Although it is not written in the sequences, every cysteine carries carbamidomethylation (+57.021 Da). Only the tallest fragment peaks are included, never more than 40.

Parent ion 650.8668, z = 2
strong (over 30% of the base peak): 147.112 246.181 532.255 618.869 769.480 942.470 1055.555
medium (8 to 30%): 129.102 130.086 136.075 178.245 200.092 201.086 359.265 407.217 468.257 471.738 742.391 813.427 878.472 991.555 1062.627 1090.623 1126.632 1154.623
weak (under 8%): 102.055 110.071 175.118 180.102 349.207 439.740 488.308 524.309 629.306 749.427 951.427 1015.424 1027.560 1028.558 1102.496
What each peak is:
618.869,prec-CH4SO++
942.470,b8
147.112,y1
1055.555,b9
532.255,b4
769.480,y7
246.181,y2
468.257,b4-CH4SO
129.102,y1-H2O
813.427,b7
1154.623,b10
878.472,b8-CH4SO
742.391,b6
130.086,y1-NH3
471.738,b8++
407.217,b7++
991.555,b9-CH4SO
1090.623,b10-CH4SO
201.086,AE internal
1126.632,a10
359.265,y3
102.055,immonium E
629.306,b5
1028.558,a9 13C
524.309,PLAEL internal
488.308,y4
1027.560,a9
749.427,b7-CH4SO
Top hit: RLM[Oxidation]DPLAELVK
Chance of being right: 99%
Mods: oxidation on M3; Molecular formula: C57H101N15O17S; Monoisotopic mass: 1299.7221 Da; Mass error: -2.3 ppm; Precursor neutral mass: 1299.719 Da

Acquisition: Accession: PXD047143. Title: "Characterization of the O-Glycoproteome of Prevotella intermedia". The sample was obtained from Prevotella intermedia ATCC 25611 = DSM 20706. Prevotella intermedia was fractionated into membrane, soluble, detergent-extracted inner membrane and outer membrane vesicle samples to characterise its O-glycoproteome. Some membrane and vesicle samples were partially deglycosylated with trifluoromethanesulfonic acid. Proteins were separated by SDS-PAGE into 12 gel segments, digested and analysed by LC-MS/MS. Recorded for this sample: strain: ATCC 25611. The digestion used trypsin. The instrument used was Orbitrap Fusion Lumos.